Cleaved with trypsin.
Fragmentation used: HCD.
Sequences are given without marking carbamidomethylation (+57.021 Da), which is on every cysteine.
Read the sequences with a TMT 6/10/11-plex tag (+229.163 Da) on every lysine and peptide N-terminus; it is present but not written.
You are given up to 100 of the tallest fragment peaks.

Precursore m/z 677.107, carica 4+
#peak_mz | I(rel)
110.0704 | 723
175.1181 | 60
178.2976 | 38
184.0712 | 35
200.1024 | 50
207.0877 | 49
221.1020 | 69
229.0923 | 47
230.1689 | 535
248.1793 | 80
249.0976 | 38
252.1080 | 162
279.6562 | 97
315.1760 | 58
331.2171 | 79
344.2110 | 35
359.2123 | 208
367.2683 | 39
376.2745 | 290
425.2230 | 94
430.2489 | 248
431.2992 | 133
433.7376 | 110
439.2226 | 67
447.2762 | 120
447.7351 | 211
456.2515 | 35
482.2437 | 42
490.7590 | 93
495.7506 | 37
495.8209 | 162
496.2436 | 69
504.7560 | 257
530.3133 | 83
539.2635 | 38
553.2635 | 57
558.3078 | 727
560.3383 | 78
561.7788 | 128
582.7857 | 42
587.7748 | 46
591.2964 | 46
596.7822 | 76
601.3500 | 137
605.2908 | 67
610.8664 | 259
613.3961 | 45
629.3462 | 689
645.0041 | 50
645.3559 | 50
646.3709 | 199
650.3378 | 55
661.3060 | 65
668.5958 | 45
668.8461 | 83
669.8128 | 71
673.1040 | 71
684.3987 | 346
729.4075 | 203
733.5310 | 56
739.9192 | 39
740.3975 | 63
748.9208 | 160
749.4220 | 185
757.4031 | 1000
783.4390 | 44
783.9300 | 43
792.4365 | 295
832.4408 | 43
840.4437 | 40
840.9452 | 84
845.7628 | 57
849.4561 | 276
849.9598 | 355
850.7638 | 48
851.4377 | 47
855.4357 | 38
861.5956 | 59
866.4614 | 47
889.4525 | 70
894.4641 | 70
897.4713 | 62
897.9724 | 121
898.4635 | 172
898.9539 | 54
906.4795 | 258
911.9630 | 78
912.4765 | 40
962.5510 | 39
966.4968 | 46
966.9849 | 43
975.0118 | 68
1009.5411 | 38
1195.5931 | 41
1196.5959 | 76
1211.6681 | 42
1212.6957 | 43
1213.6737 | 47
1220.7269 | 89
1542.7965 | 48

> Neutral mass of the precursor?
2704.399 Da, obtained as 4 × (m/z − 1.00728).

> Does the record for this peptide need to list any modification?
No, none to report.

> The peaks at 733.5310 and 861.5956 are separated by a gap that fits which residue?
They sit 128.0646 apart, and that matches glutamine (Q) (residue mass 128.0586).

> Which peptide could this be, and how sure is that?
1. EAQAQHNNSEFTEEQKK: 99%

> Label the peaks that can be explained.
376.2745 = y1 +K, 733.5310 = y2 +K, 367.2683 = y2^2+, 861.5956 = y3 +Q, 431.2992 = y3^2+, 495.8209 = y4^2+ +E, 560.3383 = y5^2+ +E, 1220.7269 = y6 +T, 610.8664 = y6^2+, 684.3987 = y7^2+ +F, 748.9208 = y8^2+ +E, 792.4365 = y9^2+ +S, 849.4561 = y10^2+ +N, 906.4795 = y11^2+ +N, 975.0118 = y12^2+ +H, 650.3378 = y12^3+, 359.2123 = b1 +E, 430.2489 = b2 +A, 558.3078 = b3 +Q, 629.3462 = b4 +A, 757.4031 = b5 +Q, 894.4641 = b6 +H, 447.7351 = b6^2+, 504.7560 = b7^2+ +N, 561.7788 = b8^2+ +N, 605.2908 = b9^2+ +S, 669.8128 = b10^2+ +E, 739.9192 = y8-H2O^2+, 783.4390 = y9-H2O^2+, 783.9300 = y9-NH3^2+, 840.4437 = y10-H2O^2+, 840.9452 = y10-NH3^2+, 897.4713 = y11-H2O^2+, 897.9724 = y11-NH3^2+, 966.4968 = y12-NH3^2+, 439.2226 = b6-NH3^2+, 495.7506 = b7-H2O^2+, 496.2436 = b7-NH3^2+, 553.2635 = b8-NH3^2+, 596.7822 = b9-NH3^2+, 661.3060 = b10-NH3^2+, 331.2171 = a1, 530.3133 = a3, 601.3500 = a4, 729.4075 = a5, 866.4614 = a6, 200.1024 = internal AQ, 229.0923 = internal NN, 252.1080 = internal HN, 110.0704 = imm(H), 230.1689 = whole tag, 749.4220 = y8^2+ iso1, 849.9598 = y10^2+ iso1

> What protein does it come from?
Axin interactor, dorsalization-associated protein (AIDA, Q96BJ3, Homo sapiens), residues 45 to 61 (shared; other genes: 1).